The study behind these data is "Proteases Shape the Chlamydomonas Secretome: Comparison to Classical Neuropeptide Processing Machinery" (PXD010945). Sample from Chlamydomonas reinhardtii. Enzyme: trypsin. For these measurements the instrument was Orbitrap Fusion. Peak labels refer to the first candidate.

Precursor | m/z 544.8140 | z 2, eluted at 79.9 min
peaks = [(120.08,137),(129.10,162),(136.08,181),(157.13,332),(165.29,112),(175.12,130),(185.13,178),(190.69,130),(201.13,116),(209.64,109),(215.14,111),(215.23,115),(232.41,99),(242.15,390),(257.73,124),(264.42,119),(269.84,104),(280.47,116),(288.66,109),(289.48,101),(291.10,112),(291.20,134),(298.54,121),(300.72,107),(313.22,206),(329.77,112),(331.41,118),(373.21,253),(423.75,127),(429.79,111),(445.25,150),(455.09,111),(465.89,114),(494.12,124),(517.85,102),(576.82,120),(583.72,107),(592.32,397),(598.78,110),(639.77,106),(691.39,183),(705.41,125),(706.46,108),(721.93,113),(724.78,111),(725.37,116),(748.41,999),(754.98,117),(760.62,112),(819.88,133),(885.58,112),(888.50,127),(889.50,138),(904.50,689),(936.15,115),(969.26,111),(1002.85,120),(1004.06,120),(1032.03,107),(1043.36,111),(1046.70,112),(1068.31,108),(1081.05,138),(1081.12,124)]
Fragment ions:
mz,ion
175.12,y1
445.25,y5
592.32,y6
691.39,y7
748.41,y8
904.50,y10
185.13,b2
242.15,b3
157.13,a2
120.08,immonium F
Matches:
1) ALGVGVFAGAAR (very strong)
PTMs: none
Theoretical neutral mass: 1087.6138 Da
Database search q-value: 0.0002
Protein match: THIF-type NAD/FAD binding fold domain-containing protein (CHLRE_09g408550v5, A0A2K3DFH6)
Observed mass: 1087.613 Da